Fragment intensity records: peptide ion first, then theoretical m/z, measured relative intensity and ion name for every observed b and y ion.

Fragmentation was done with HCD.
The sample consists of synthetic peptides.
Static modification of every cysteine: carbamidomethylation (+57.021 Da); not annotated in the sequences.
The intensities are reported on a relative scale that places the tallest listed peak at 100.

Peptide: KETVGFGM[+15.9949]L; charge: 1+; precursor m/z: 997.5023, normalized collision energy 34
132.102	8% "y1",
258.145	100% "b2",
279.137	36% "y2",
336.159	40% "y3",
359.193	34% "b3",
458.261	79% "b4",
483.227	16% "y4",
515.282	39% "b5",
540.249	34% "y5",
639.317	28% "y6",
662.351	84% "b6",
719.372	32% "b7",
740.365	9% "y7",
866.408	30% "b8"

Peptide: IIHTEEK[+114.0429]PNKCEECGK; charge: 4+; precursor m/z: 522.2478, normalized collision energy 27
204.134	2% "y2",
227.175	6% "b2",
362.187	2% "b6^2+",
364.165	4% "y3",
364.234	6% "b3",
374.495	10% "y9^3+",
391.644	3% "y6^2+",
455.208	4% "y10^3+",
455.691	2% "y7^2+",
465.282	2% "b4",
483.256	17% "b7^2+",
488.914	1% "b11^3+",
493.208	5% "y4",
498.222	1% "y11^3+",
512.713	6% "y8^2+",
531.783	1% "b8^2+",
531.928	2% "b12^3+",
561.239	100% "y9^2+",
574.919	6% "y13^3+",
594.325	4% "b5",
620.605	53% "y14^3+",
622.250	4% "y5",
647.293	2% "b15^3+",
658.300	34% "y15^3+",
682.308	5% "y10^2+",
723.367	7% "b6",
746.830	3% "y11^2+",
782.281	6% "y6",
811.351	2% "y12^2+",
861.875	9% "y13^2+",
910.376	3% "y7",
965.505	3% "b7",
1024.419	1% "y8"

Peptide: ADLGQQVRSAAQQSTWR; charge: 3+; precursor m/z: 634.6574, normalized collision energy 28
175.119	3% "y1",
187.071	8% "b2",
300.155	5% "b3",
339.172	3% "y5^2+",
357.177	2% "b4",
361.198	1% "y2",
462.246	3% "y3",
478.251	2% "b9^2+",
485.235	2% "b5",
513.770	1% "b10^2+",
549.278	17% "y4",
595.805	17% "y10^2+",
613.318	3% "b12^2+",
645.339	15% "y11^2+",
677.337	16% "y5",
709.368	33% "y12^2+",
773.398	23% "y13^2+",
801.908	100% "y14^2+",
805.395	10% "y6",
858.450	32% "y15^2+",
876.432	8% "y7",
915.964	9% "y16^2+",
1026.533	4% "b10",
1034.501	3% "y9",
1097.570	4% "b11"

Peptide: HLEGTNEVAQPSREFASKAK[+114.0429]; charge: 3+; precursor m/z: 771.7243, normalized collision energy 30
251.150	60% "b2",
261.156	19% "y1",
332.193	20% "y2",
380.193	7% "b3",
460.288	5% "y3",
547.320	6% "y4",
617.831	6% "y10^2+",
717.378	8% "y12^2+",
766.913	5% "y13^2+",
781.348	8% "b7",
883.926	5% "b16^2+",
888.455	11% "y15^2+",
927.442	6% "b17^2+",
938.979	6% "y16^2+",
967.490	36% "y17^2+",
991.490	15% "b18^2+",
1027.009	12% "b19^2+",
1032.011	100% "y18^2+",
1079.512	7% "b10",
1088.553	34% "y19^2+",
1234.654	11% "y10"